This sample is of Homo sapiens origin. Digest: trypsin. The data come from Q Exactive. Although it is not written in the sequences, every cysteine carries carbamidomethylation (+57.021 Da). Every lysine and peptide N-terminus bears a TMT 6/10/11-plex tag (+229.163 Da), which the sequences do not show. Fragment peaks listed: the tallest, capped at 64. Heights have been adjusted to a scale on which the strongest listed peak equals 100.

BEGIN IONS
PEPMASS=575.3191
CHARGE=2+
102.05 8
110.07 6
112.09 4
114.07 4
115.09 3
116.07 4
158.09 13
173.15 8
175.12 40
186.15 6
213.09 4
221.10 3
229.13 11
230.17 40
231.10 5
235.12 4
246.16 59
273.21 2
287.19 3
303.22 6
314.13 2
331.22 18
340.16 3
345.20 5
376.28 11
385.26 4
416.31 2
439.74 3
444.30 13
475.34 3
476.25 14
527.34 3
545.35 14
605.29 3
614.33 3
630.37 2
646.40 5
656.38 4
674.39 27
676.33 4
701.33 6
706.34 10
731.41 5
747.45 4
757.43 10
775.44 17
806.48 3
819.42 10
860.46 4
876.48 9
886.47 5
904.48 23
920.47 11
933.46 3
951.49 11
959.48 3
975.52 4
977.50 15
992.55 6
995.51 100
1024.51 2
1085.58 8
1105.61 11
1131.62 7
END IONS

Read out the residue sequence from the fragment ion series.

The precursor's neutral mass is 1148.624 Da, given m/z 575.3191 and charge 2+.

y ladder (C-terminus first), start = water + proton (19.018):
y1 175.12: +156.10 = R
y2 246.16: +71.04 = A
y4 476.25: +230.09 = a gap consistent with E + T, or M + V
y5 605.29: +129.04 = E
y6 706.34: +101.05 = T
y7 819.42: +113.08 = L/I
What is left from the last y ion to MH+: 330.21 = T with the terminal +229.16

b ladder from the N-terminus, baseline proton = 1.007:
b1 331.22: +330.21 = T with the terminal +229.16
b2 444.30: +113.08 = L/I
b3 545.35: +101.05 = T
b4 674.39: +129.04 = E
b5 775.44: +101.05 = T
b6 904.48: +129.04 = E
b7 975.52: +71.04 = A
Subtracting water and the last b ion from MH+: 156.10 = R

The spectrum is assigned to TLTETEAR, calculated mass 1148.624 Da. The ladders do not distinguish L from I.

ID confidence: near certain
Annotation:
m/z 102.05: immonium E
m/z 112.09: immonium R-NH3
m/z 158.09: y1-NH3
m/z 175.12: y1
m/z 213.09: TE-H2O internal
m/z 229.13: y2-NH3
m/z 230.17: tag ion
m/z 231.10: TE internal
m/z 246.16: y2
m/z 303.22: a1
m/z 331.22: b1
m/z 416.31: a2
m/z 444.30: b2
m/z 476.25: y4
m/z 527.34: b3-H2O
m/z 545.35: b3
m/z 605.29: y5
m/z 646.40: a4
m/z 656.38: b4-H2O
m/z 674.39: b4
m/z 706.34: y6
m/z 747.45: a5
m/z 757.43: b5-H2O
m/z 775.44: b5
m/z 819.42: y7
m/z 876.48: a6
m/z 886.47: b6-H2O
m/z 904.48: b6
m/z 975.52: b7